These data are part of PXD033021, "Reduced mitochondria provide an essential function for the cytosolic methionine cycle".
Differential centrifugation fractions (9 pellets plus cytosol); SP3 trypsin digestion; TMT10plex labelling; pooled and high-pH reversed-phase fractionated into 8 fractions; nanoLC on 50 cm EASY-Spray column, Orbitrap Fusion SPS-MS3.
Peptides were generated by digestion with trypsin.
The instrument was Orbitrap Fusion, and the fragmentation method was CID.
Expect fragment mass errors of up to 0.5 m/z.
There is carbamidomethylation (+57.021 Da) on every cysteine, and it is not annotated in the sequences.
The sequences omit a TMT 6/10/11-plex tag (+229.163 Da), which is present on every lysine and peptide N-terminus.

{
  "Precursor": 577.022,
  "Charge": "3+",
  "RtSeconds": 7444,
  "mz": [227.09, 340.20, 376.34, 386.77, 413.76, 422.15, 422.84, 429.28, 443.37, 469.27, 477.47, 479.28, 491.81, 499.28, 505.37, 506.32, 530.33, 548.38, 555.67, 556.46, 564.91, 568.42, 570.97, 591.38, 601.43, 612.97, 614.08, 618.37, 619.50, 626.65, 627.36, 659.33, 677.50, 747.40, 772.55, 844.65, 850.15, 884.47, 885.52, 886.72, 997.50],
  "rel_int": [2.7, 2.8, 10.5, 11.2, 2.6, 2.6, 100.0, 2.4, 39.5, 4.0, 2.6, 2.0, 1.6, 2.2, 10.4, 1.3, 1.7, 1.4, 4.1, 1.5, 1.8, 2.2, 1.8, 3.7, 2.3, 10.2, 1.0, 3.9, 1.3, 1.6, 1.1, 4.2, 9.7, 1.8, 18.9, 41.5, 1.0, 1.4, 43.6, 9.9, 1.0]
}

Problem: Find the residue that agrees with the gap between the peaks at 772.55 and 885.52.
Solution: Here the gap is 112.97, a match for leucine or isoleucine (L/I) with its residue mass of 113.08.

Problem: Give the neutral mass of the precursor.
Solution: First m/z − 1.00728, then × 3: 1728.044 Da.

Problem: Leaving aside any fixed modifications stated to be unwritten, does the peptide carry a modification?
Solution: No, none.

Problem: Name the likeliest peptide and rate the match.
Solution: ISTQLIPELEK (0.99)

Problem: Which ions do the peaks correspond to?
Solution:
- 376.34: y1
- 386.77: b5 2+
- 413.76: y5-H2O 2+
- 422.84: y5 2+
- 443.37: b6 2+
- 505.37: y2
- 506.32: y2 isotope
- 601.43: y3-NH3
- 612.97: b9 2+
- 618.37: y3
- 619.50: y3 isotope
- 659.33: b4
- 677.50: b10 2+
- 772.55: b5
- 844.65: y5
- 885.52: b6

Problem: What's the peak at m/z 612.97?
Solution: m/z 612.97 is b9 2+: the first 9 residues (ISTQLIPEL), charge 2+.